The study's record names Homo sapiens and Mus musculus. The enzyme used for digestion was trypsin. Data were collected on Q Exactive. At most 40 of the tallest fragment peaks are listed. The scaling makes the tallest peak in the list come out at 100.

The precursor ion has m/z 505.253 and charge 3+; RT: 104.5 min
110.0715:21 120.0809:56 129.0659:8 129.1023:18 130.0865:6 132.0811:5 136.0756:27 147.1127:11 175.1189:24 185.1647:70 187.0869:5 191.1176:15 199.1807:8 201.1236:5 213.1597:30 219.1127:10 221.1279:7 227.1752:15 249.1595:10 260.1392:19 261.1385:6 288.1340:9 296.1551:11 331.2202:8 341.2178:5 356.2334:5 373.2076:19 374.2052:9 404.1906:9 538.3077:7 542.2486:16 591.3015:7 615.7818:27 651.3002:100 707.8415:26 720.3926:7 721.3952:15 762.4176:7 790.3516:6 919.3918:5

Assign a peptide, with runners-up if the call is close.
VLAFFETDMERR
How sure: 99%

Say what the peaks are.
* 120.0809 = imm F
* 175.1189 = y1
* 185.1647 = a2
* 191.1176 = internal AF-CO
* 213.1597 = b2
* 219.1127 = internal AF
* 296.1551 = y4^2
* 331.2202 = y2
* 404.1906 = y6^2
* 542.2486 = y8^2
* 591.3015 = y4
* 615.7818 = y9^2
* 651.3002 = y10^2
* 707.8415 = y11^2
* 790.3516 = y6-NH3
* 919.3918 = y7-NH3

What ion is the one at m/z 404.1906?
The signal at m/z 404.1906 is annotated y6^2: the last 6 residues (TDMERR), charge 2+.